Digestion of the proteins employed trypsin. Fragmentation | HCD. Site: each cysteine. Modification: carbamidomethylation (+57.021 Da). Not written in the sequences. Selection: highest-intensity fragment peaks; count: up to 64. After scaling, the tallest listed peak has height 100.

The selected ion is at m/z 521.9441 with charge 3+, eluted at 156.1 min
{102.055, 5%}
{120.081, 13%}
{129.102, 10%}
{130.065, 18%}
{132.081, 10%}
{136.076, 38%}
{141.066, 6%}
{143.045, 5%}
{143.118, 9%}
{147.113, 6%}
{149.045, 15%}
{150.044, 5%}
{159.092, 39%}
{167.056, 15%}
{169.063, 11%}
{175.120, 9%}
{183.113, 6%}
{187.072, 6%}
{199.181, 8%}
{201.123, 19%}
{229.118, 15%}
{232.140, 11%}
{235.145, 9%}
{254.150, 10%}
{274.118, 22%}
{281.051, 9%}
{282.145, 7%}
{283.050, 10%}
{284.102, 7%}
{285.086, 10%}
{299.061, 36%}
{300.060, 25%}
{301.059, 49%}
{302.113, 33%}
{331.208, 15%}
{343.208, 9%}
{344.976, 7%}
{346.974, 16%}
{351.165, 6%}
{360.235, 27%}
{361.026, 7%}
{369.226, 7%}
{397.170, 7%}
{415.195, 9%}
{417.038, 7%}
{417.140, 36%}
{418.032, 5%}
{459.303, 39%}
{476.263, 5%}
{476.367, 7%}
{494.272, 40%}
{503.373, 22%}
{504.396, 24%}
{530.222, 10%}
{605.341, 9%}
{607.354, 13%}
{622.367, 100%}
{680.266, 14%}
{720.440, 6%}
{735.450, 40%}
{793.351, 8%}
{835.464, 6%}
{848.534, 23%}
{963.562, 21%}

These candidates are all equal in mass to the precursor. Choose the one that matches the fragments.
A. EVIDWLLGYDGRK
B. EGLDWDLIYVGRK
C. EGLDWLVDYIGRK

Answer: B
Totals of matched b and y ions: 3 for A, 8 for B and 4 for C.

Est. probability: 0.99
Annotated peaks:
y5 622.367
y6 735.450
imm W 159.092
y4 459.303
imm Y 136.076
int DWD 417.140
y3 360.235
y7 848.534
y8 963.562
b2-H2O 169.063
y1-H2O 129.102
int LDWD 530.222
y5-NH3 605.341
int LDW 415.195
y3-NH3 343.208
b3-H2O 282.145
b4-H2O 397.170
b2 187.072
y1 147.113
int YVGR 476.263
a1 102.055